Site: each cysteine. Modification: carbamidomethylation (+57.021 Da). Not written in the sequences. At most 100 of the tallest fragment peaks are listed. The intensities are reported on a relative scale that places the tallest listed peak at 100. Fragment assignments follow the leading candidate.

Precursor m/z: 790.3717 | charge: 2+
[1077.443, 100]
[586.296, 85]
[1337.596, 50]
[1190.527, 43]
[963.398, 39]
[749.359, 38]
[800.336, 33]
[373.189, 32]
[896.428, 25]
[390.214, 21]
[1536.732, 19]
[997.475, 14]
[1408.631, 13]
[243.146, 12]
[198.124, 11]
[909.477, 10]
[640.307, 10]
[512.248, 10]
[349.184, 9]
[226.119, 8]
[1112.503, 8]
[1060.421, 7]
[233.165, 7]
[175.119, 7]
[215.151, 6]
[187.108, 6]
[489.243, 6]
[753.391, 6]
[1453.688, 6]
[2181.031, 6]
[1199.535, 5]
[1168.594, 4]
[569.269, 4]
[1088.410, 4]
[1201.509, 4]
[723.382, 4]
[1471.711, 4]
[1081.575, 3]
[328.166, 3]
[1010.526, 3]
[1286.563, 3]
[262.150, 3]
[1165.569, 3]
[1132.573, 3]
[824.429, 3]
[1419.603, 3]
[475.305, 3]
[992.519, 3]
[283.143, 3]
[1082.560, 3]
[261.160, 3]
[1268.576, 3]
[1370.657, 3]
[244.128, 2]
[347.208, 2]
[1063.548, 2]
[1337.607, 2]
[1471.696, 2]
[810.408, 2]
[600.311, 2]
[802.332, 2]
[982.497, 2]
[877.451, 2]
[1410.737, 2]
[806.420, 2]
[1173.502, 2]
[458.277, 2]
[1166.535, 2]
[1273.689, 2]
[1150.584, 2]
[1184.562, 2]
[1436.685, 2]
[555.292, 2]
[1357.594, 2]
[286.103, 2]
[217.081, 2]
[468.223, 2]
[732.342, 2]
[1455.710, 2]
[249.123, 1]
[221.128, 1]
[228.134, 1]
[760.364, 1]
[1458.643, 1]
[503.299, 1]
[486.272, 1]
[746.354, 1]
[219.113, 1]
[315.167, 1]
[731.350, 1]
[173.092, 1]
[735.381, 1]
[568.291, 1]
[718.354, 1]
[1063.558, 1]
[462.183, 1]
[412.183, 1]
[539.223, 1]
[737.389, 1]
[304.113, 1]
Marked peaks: {"y1 +R": 175.119, "y2 +S": 262.150, "y3 +S": 349.184, "y4 +Y": 512.248, "y5 +Q": 640.307, "y6 +C": 800.336, "y7 +Y": 963.398, "y8 +N": 1077.443, "y8^2+": 539.223, "y9 +I": 1190.527, "y10 +F": 1337.596, "y11 +A": 1408.631, "b2 +K(carb)A": 243.146, "b3 +F": 390.214, "b4 +I": 503.299, "y8-NH3": 1060.421, "y9-NH3": 1173.502, "b2-NH3": 226.119, "b3-NH3": 373.189, "b4-NH3": 486.272, "b5-NH3": 600.311, "a2": 215.151, "a4": 475.305, "internal AF": 219.113, "internal IN": 228.134, "internal FI-CO": 233.165, "internal FI": 261.160}
Match: K(carb)AFINYCQYSSR (prob. 90%)
Molecular formula: C69H102N20O21S
Calculated monoisotopic mass: 1578.7249 Da
Precursor mass error: +2.5 ppm
Matched intensity: 53%
Measured neutral mass: 1578.729 Da
Residues the ladder does not order: none

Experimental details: The sample comes from Enterobacter cloacae. Sample conditions: strain: ATCC 23355; material: cell lysate; extract: streptavidin enrichment of click-labelled proteins. Proteins were digested with trypsin. Instrument = Q Exactive Plus. Note that fragments of known charge are reported as if singly charged.